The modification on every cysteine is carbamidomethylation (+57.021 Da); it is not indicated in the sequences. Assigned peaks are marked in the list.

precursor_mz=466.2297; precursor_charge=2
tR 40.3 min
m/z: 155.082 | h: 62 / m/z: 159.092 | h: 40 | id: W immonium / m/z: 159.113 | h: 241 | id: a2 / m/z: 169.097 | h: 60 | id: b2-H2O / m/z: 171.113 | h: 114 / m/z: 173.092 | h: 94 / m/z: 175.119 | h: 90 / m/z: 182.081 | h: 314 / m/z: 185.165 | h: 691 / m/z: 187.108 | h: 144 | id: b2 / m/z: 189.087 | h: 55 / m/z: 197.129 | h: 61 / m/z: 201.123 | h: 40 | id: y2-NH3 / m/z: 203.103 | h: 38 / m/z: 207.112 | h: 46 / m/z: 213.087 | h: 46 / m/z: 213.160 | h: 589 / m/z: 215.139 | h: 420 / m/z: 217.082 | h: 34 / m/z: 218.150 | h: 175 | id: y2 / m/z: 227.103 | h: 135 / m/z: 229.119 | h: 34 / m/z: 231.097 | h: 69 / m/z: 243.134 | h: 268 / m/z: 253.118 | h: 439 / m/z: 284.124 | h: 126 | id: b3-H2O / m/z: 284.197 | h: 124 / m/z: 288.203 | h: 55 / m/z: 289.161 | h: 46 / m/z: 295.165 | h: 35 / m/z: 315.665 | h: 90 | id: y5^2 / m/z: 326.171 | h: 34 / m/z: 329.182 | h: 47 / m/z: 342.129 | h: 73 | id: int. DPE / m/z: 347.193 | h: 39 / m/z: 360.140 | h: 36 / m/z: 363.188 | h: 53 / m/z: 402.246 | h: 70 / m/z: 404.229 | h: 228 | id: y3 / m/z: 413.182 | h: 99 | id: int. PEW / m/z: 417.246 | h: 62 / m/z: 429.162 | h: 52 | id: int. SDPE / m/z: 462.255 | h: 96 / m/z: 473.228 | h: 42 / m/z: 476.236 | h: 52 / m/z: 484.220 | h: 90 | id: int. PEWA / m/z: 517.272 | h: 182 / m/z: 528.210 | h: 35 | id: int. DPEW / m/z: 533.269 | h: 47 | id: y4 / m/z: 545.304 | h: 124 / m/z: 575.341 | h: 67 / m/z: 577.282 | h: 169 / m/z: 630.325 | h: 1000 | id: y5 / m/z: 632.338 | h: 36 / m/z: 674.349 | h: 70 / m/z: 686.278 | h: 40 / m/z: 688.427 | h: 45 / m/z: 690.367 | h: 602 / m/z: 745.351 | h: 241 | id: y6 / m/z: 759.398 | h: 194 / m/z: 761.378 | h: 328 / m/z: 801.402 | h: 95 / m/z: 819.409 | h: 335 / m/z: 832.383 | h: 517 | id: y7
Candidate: VSDPEWAK
Conf.: secure, 99%
Alternative assignments: nothing close
Mods: none | Molecular formula: C42H62N10O14 | Theoretical neutral mass: 930.4447 Da | Matched intensity: 33% | Backbone bonds with an ion: 6 of 7 | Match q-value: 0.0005 | Neutral mass: 930.445 Da | Peptide ends: one end was not made by the enzyme | Order not shown by the fragments: A7-K8

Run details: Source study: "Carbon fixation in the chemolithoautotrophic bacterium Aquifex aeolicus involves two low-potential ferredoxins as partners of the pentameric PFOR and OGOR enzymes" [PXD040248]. The sample analysed here came from Aquifex aeolicus. Experimental condition: strain: VF5; material: cells; medium: SME mineral medium with thiosulfate under H2/CO2; time: late exponential phase; extract: total protein extract (5% SDS), S-Trap digestion. Enzymatic digestion was performed using trypsin. Spectra from Q Exactive, fragmentation method HCD.